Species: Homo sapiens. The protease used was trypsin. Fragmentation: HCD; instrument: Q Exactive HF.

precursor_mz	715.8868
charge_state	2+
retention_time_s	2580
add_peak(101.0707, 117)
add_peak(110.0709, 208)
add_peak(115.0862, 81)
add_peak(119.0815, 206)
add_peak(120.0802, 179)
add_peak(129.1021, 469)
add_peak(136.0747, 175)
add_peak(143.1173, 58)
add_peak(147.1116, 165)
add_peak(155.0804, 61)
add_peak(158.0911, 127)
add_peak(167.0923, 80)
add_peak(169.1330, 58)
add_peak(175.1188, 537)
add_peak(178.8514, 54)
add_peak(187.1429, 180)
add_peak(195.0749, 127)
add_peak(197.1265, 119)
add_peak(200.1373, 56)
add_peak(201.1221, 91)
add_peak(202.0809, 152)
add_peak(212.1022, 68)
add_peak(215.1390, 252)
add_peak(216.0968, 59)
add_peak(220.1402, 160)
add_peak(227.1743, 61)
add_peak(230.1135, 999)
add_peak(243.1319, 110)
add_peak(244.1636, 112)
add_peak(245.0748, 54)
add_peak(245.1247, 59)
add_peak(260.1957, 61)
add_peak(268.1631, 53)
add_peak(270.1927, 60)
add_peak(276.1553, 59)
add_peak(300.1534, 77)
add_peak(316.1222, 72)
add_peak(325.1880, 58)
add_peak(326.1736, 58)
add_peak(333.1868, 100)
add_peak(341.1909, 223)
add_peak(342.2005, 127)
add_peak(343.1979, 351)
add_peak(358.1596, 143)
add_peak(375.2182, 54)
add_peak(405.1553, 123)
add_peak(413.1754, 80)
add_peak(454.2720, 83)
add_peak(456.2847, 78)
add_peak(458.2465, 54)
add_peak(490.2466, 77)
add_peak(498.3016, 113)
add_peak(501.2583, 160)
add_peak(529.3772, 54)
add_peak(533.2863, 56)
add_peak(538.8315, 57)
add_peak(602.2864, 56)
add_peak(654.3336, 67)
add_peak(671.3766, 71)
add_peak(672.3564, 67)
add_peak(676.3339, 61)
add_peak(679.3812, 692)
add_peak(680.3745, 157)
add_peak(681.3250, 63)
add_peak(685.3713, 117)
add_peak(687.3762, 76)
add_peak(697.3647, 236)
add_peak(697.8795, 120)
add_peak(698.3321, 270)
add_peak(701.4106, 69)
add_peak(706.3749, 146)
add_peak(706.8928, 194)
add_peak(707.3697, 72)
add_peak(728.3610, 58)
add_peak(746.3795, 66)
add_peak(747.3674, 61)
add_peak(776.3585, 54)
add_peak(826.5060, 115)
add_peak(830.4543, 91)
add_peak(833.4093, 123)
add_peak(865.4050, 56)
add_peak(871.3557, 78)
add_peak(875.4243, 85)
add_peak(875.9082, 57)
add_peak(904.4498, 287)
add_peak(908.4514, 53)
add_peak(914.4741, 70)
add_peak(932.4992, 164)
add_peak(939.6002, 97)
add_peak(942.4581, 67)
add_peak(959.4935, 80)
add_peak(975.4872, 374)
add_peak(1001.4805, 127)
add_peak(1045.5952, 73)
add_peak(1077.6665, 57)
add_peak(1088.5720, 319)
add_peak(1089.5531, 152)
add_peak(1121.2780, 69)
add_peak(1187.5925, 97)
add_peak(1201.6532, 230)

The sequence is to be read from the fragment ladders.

Precursor m/z 715.8868, charge 2+, neutral mass 1429.759 Da.

With water plus a proton (19.018) as the starting point, the y ladder from the C-terminus reads:
y1 147.1116: +128.0938 = K
y2 341.1909: +194.0793 = H(+57.02)
y3 454.2720: +113.0811 = L/I
y5 746.3795: +292.1075 = a gap, perhaps E + Y
y6 833.4093: +87.0298 = S
y7 904.4498: +71.0405 = A
y8 975.4872: +71.0374 = A
y9 1088.5720: +113.0848 = L/I
y10 1201.6532: +113.0812 = L/I
Whole peptide (MH+) minus the last y ion: 229.11 = a gap, perhaps Q + T

b series from the N-terminal end, starting value H+ (1.007):
b2 230.1135: +229.1062 = a gap, perhaps Q + T
b3 343.1979: +113.0844 = L/I
b4 456.2847: +113.0868 = L/I

These steps get as far as [gap 229.1062]LLAAS[gap 292.1075]LH[Carbamidomethyl]K, leaving the gaps open. Each L may be isoleucine.

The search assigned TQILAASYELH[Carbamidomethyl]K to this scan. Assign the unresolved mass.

Gap 229.1062 -> TQ (229.106)
Gap 292.1075 -> YE (292.106)
Its calculated mass is 1429.757 Da, and the precursor gives 1429.759.

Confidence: 0.90
Marked peaks:
imm. Q	101.0707
imm. H	110.0709
y1-18	129.1021
imm. Y	136.0747
y1	147.1116
b2-18	212.1022
b2	230.1135
b3-18	325.1880
b3-17	326.1736
y2	341.1909
b3	343.1979
y3	454.2720
b4	456.2847
precursor-18(2+)	706.8928
precursor-17(2+)	707.3697
y5-18	728.3610
y5	746.3795
b8-18	830.4543
y6	833.4093
y7	904.4498
b9-18	959.4935
y8	975.4872
y9	1088.5720
y10	1201.6532